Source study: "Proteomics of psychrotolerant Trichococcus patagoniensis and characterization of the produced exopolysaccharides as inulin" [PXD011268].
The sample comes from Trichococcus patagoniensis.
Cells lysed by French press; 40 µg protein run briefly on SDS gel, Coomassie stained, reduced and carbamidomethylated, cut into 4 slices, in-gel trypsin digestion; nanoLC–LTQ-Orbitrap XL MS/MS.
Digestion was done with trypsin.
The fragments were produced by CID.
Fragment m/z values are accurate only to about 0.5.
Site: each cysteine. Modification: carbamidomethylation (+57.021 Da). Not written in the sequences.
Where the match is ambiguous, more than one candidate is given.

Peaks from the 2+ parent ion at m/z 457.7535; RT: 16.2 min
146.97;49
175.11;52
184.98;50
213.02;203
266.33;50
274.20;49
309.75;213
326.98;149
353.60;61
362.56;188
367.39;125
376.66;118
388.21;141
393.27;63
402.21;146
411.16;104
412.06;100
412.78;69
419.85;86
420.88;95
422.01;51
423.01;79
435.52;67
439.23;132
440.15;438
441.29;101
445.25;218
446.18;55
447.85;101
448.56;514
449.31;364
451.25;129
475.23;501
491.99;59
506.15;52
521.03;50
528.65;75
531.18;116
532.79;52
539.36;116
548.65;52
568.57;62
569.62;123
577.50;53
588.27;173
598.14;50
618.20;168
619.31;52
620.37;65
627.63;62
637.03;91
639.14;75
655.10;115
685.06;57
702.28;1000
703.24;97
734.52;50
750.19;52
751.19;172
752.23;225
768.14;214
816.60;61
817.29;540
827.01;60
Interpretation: PDNLSQIK (0.99)
Chemical formula: C39H67N11O14 | Calculated mass: 913.4869 Da | Precursor error: +6.1 ppm | Share of listed intensity explained: 48% | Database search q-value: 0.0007 | Precursor neutral mass: 913.492 Da
Fragment matches:
146.97;49 (y1)
175.11;52 (?)
184.98;50 (a2)
213.02;203 (b2)
266.33;50 (?)
274.20;49 (?)
309.75;213 (?)
326.98;149 (b3)
353.60;61 (?)
362.56;188 (?)
367.39;125 (?)
376.66;118 (?)
388.21;141 (y3)
393.27;63 (?)
402.21;146 (?)
411.16;104 (?)
412.06;100 (?)
412.78;69 (?)
419.85;86 (?)
420.88;95 (?)
422.01;51 (?)
423.01;79 (b4-NH3)
435.52;67 (?)
439.23;132 (?)
440.15;438 (b4)
441.29;101 (b4 M+1)
445.25;218 (?)
446.18;55 (?)
447.85;101 (?)
448.56;514 (parent-H2O^2)
449.31;364 (?)
451.25;129 (?)
475.23;501 (y4)
491.99;59 (?)
506.15;52 (?)
521.03;50 (?)
528.65;75 (?)
531.18;116 (?)
532.79;52 (?)
539.36;116 (?)
548.65;52 (?)
568.57;62 (?)
569.62;123 (?)
577.50;53 (?)
588.27;173 (y5)
598.14;50 (?)
618.20;168 (?)
619.31;52 (?)
620.37;65 (?)
627.63;62 (?)
637.03;91 (?)
639.14;75 (?)
655.10;115 (b6)
685.06;57 (?)
702.28;1000 (y6)
703.24;97 (y6 M+1)
734.52;50 (?)
750.19;52 (b7-H2O)
751.19;172 (b7-NH3)
752.23;225 (?)
768.14;214 (?)
816.60;61 (?)
817.29;540 (y7)
827.01;60 (?)